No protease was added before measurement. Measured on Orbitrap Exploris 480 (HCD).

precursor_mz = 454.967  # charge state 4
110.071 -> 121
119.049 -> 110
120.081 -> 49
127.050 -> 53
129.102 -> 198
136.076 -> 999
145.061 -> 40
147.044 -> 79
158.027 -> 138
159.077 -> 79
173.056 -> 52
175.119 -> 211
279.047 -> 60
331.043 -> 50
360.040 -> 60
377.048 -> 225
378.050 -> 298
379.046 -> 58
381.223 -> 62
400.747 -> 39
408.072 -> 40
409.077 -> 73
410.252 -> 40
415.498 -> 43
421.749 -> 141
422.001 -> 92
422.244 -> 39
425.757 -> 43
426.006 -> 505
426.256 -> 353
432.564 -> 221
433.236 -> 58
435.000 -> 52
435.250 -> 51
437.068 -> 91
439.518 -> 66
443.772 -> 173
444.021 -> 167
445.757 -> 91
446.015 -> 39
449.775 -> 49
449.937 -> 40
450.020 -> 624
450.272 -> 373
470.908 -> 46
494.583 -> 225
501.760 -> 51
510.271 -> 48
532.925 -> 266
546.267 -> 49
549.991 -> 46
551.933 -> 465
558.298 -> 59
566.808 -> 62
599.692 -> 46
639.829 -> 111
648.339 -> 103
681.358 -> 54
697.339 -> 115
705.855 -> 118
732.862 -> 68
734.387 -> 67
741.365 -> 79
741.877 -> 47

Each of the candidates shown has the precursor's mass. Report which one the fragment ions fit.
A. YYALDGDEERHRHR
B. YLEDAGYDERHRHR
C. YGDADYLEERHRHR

C fits best.

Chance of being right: 0.99
Labelled peaks: 110.071 is immonium H | 136.076 is immonium Y | 145.061 is internal GD-CO | 173.056 is internal GD | 175.119 is y1 | 381.223 is y5++ | 432.564 is y9+++ | 450.272 is y3-H2O | 470.908 is y10+++ | 494.583 is y11+++ | 510.271 is y7++ | 532.925 is y12+++ | 551.933 is y13+++ | 558.298 is y8-NH3++ | 566.808 is y8++ | 639.829 is y9-NH3++ | 648.339 is y9++ | 697.339 is y10-NH3++ | 705.855 is y10++ | 732.862 is y11-NH3++ | 741.365 is y11++